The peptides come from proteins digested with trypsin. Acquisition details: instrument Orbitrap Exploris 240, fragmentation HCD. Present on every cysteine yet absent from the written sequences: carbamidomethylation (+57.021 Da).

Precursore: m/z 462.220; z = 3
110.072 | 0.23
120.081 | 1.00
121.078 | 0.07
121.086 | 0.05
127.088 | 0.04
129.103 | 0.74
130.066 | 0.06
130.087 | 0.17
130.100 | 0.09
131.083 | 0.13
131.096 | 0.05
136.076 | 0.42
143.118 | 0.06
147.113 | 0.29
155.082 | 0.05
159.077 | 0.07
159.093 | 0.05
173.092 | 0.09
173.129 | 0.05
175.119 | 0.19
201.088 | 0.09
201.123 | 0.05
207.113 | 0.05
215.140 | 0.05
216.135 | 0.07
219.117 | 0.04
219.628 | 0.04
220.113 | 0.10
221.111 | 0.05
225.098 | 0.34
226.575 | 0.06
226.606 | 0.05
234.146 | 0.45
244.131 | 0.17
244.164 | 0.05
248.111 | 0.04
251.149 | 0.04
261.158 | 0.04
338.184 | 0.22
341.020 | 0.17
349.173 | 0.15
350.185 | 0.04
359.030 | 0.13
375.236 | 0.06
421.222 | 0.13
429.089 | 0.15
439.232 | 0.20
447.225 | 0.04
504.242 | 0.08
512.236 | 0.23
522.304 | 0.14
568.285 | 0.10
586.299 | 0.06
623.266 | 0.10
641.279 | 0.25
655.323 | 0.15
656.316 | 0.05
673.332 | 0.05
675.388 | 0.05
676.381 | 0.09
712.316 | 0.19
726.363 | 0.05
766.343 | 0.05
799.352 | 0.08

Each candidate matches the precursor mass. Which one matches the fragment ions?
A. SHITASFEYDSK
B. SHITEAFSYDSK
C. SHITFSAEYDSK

Option C. In terms of matched b and y ions, the counts are 8 for A, 7 for B and 12 for C.

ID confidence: 99%
Ions assigned: 110.072 (immonium H); 120.081 (immonium F); 121.086 (immonium F isotope); 129.103 (y1-18); 130.087 (y1-17); 131.083 (int. SA-28); 136.076 (immonium Y); 147.113 (y1); 159.077 (int. SA); 173.092 (int. AE-28); 201.088 (int. AE); 215.140 (int. IT); 216.135 (y2-18); 225.098 (b2); 234.146 (y2); 248.111 (y4-17(2+)); 251.149 (int. HI); 338.184 (b3); 349.173 (y3); 421.222 (b4-18); 439.232 (b4); 512.236 (y4); 568.285 (b5-18); 586.299 (b5); 623.266 (y5-18); 641.279 (y5); 655.323 (b6-18); 673.332 (b6); 712.316 (y6); 726.363 (b7-18); 799.352 (y7)